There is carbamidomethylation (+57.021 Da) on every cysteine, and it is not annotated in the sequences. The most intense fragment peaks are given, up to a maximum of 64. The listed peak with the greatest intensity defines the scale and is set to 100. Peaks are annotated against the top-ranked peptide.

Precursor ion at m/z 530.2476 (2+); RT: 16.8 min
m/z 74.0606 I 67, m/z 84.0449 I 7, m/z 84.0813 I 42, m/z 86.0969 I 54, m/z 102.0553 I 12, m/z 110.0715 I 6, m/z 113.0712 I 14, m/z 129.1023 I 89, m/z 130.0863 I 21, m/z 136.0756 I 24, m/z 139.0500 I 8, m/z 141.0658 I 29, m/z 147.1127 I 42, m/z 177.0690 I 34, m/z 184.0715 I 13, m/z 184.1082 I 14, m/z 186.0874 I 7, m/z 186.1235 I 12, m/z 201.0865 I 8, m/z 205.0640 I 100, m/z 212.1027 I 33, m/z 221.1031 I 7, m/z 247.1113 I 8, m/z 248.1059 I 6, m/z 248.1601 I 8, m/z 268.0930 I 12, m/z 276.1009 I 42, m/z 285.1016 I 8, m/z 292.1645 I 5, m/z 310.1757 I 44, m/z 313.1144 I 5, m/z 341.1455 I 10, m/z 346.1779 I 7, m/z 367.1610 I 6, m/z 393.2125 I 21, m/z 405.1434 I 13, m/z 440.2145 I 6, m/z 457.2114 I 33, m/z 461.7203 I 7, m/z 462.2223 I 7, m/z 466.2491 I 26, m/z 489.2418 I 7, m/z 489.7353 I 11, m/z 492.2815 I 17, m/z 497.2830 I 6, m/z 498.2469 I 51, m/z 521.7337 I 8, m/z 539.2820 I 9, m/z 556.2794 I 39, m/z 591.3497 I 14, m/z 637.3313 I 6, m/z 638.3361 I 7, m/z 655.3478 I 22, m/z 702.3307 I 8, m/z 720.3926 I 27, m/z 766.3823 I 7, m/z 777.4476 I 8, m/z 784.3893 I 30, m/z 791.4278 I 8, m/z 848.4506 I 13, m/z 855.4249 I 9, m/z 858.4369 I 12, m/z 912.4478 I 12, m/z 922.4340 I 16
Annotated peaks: 147.1127 (y1 +K), 310.1757 (y2 +Y), 457.2114 (y3 +M[Oxidation]), 556.2794 (y4 +V), 655.3478 (y5 +V), 784.3893 (y6 +E), 855.4249 (y7 +A), 912.4478 (y8 +G), 205.0640 (b2 +M[Oxidation]G), 276.1009 (b3 +A), 405.1434 (b4 +E), 129.1023 (y1-H2O), 130.0863 (y1-NH3), 292.1645 (y2-H2O), 393.2125 (y3-CH4SO), 492.2815 (y4-CH4SO), 591.3497 (y5-CH4SO), 720.3926 (y6-CH4SO), 766.3823 (y6-H2O), 791.4278 (y7-CH4SO), 848.4506 (y8-CH4SO), 141.0658 (b2-CH4SO), 212.1027 (b3-CH4SO), 341.1455 (b4-CH4SO), 440.2145 (b5-CH4SO), 539.2820 (b6-CH4SO), 177.0690 (a2), 248.1059 (a3), 498.2469 (p-CH4SO++), 521.7337 (p-NH3++), 346.1779 (int. VVM[Oxidation]), 84.0449 (imm. E-H2O), 84.0813 (imm. K-NH3), 102.0553 (imm. E), 136.0756 (imm. Y)
Peptide call: M[Oxidation]GAEVVM[Oxidation]YK
Match confidence: firm
Mods: oxidation on M1 and oxidation on M7; Calculated mass: 1058.4777 Da; Mass error: +2.8 ppm; Share of listed intensity explained: 70%; Source protein: Phosphomannomutase/phosphoglucomutase (PMM /PGM) (COPRO5265_0166, B5Y6Y9); Position in protein: 293-301; Organism: Coprothermobacter proteolyticus; Residues the ladder does not order: none

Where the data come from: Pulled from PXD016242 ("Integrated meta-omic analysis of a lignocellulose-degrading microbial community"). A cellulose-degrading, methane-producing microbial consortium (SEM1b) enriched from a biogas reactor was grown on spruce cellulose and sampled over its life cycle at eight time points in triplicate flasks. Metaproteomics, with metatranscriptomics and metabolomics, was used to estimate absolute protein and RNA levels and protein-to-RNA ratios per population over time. Sample details: organism: SEM1b microbial consortium (Ruminiclostridium thermocellum, Coprothermobacter proteolyticus, Methanothermobacter thermautotrophicus and others); material: cells from culture; medium: spruce cellulose medium; time: 23 h. Digestion was done with trypsin. The instrument was Q Exactive, and the fragmentation method was HCD.